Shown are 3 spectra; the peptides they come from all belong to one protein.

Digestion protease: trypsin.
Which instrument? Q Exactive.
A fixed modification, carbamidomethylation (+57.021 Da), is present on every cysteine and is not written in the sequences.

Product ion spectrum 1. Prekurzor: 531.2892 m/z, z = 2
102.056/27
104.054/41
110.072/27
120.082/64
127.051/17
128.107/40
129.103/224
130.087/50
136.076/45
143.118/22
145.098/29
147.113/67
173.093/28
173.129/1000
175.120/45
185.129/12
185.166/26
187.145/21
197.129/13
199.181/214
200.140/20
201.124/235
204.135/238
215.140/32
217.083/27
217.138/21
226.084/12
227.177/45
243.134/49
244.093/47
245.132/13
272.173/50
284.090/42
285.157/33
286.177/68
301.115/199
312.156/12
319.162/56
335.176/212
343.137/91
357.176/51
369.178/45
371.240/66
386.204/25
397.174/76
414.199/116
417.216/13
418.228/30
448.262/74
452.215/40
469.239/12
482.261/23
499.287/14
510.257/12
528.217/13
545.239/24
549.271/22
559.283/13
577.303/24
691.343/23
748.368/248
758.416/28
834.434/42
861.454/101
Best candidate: SLIGNELMGK (firm, 99%)
Peak labels: 102.056 (Imm-E), 104.054 (Imm-M), 129.103 (y1-H2O), 130.087 (y1-NH3), 147.113 (y1), 173.129 (a2), 199.181 (int. LI-CO), 201.124 (b2), 204.135 (y2), 215.140 (int. EL-CO), 217.138 (int. LM-CO), 226.084 (int. NE-H2O), 227.177 (int. LI), 243.134 (int. EL), 244.093 (int. NE), 245.132 (int. LM), 285.157 (int. IGN), 301.115 (int. GNE), 335.176 (y3), 357.176 (int. NEL), 414.199 (int. IGNE), 448.262 (y4), 577.303 (y5), 691.343 (y6), 748.368 (y7), 861.454 (y8)

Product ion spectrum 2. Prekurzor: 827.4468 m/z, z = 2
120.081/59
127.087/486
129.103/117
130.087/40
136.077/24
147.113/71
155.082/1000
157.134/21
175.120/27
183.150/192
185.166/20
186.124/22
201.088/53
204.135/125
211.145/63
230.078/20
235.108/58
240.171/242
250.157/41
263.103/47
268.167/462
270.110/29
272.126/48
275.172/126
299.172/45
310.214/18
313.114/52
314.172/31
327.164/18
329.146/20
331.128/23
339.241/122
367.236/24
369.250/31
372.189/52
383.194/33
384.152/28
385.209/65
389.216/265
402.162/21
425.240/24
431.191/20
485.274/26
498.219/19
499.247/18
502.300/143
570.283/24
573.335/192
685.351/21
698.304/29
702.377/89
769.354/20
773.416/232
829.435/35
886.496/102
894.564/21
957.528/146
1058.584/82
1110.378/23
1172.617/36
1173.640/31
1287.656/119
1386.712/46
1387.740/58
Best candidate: GPIVDNTALAEALNAGK (firm, 99%)
Peak labels: 127.087 (a2), 129.103 (y1-H2O), 130.087 (y1-NH3), 147.113 (y1), 155.082 (b2), 183.150 (int. PI-CO), 186.124 (y2-H2O), 201.088 (int. AE), 204.135 (y2), 211.145 (int. PI), 230.078 (int. DN), 240.171 (a3), 250.157 (b3-H2O), 268.167 (b3), 272.126 (int. AEA), 275.172 (y3), 299.172 (int. ALN), 310.214 (int. PIV), 313.114 (int. DNT-H2O), 314.172 (int. LAE), 329.146 (int. VDN), 331.128 (int. DNT), 339.241 (a4), 367.236 (b4), 372.189 (y4-NH3), 385.209 (int. ALAE), 389.216 (y4), 402.162 (int. DNTA), 425.240 (int. PIVD), 485.274 (y5-NH3), 502.300 (y5), 573.335 (y6), 685.351 (y7-NH3), 702.377 (y7), 773.416 (y8), 886.496 (y9), 957.528 (y10), 1058.584 (y11), 1172.617 (y12), 1287.656 (y13), 1386.712 (y14)

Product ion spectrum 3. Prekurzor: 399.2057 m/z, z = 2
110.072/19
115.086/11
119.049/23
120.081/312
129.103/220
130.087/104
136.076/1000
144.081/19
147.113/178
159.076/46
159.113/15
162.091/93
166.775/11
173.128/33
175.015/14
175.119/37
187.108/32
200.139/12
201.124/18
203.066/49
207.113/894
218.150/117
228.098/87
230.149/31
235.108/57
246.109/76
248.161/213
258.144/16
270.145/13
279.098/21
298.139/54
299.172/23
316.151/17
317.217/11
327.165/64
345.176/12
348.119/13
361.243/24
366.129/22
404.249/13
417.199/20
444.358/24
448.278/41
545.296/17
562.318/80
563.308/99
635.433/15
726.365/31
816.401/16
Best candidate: AYDSLTK (firm, 99%)
Peak labels: 129.103 (y1-H2O), 130.087 (y1-NH3), 136.076 (Imm-Y), 147.113 (y1), 173.128 (int. SL-CO), 201.124 (int. SL), 203.066 (int. DS), 207.113 (a2), 230.149 (y2-H2O), 235.108 (b2), 248.161 (y2), 279.098 (int. YD), 298.139 (int. DSL-H2O), 316.151 (int. DSL), 348.119 (int. YDS-H2O), 361.243 (y3), 366.129 (int. YDS), 417.199 (int. DSLT), 448.278 (y4), 545.296 (y5-H2O), 563.308 (y5), 726.365 (y6)

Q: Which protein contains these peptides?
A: 4-phosphoerythronate dehydrogenase (pdxB, A0A0B7GYK1, Treponema phagedenis).

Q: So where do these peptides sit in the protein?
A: AYDSLTK (32-38), SLIGNELMGK (137-146), GPIVDNTALAEALNAGK (236-252).

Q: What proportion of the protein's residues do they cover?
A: 34 of the 318 residues, or 11%.